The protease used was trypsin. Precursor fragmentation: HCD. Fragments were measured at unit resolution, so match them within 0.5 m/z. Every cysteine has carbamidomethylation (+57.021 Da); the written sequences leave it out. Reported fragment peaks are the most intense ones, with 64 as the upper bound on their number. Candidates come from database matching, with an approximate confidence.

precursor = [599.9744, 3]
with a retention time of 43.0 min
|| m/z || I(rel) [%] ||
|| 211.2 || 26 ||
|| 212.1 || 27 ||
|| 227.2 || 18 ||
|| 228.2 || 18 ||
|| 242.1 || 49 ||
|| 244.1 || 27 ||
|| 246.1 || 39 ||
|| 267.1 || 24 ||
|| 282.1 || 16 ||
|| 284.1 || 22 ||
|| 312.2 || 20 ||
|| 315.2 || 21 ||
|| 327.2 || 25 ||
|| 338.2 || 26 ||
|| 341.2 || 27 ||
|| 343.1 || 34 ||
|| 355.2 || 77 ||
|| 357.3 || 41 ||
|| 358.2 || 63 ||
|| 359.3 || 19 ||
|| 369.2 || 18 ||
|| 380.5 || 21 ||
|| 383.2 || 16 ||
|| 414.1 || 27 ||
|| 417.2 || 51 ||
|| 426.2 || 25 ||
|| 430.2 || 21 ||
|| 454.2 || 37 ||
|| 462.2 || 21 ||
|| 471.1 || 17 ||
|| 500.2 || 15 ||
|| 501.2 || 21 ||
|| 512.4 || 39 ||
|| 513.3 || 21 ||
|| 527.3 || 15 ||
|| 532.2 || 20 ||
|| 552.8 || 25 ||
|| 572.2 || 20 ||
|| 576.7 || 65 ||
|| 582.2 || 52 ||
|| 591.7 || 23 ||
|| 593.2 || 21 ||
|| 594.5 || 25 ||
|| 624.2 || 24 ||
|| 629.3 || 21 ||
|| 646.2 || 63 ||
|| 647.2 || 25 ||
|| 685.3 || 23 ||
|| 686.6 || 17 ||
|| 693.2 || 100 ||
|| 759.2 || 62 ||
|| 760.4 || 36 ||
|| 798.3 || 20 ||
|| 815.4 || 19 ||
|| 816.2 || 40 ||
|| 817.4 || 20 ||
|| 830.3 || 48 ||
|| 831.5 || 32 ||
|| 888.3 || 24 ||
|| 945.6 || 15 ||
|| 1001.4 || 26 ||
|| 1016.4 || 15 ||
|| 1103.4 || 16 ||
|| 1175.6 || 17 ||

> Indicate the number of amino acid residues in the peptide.
Length: 18 residues.

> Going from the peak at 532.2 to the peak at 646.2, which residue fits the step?
Measured gap 114.0 versus residue mass 114.0: a match to asparagine (N).

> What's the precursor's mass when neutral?
From (m/z − 1.00728) × 3 we get 1796.901 Da.

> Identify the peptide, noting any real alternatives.
APGGMPIASWALNDGGKR, confident

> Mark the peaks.
414.1 -> b5; 417.2 -> y4; 532.2 -> y5; 576.7 -> b12(2+); 624.2 -> b7; 646.2 -> y6; 647.2 -> y6 13C; 693.2 -> y13(2+); 759.2 -> y7; 815.4 -> y16(2+); 830.3 -> y8; 1016.4 -> y9; 1103.4 -> y10

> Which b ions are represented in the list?
b5, b7 and b12.

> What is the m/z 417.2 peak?
m/z 417.2: y4, the last 4 residues (GGKR), charge 1+.

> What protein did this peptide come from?
Uncharacterized protein YwcH (ywcH, P39606), residues 109 to 126.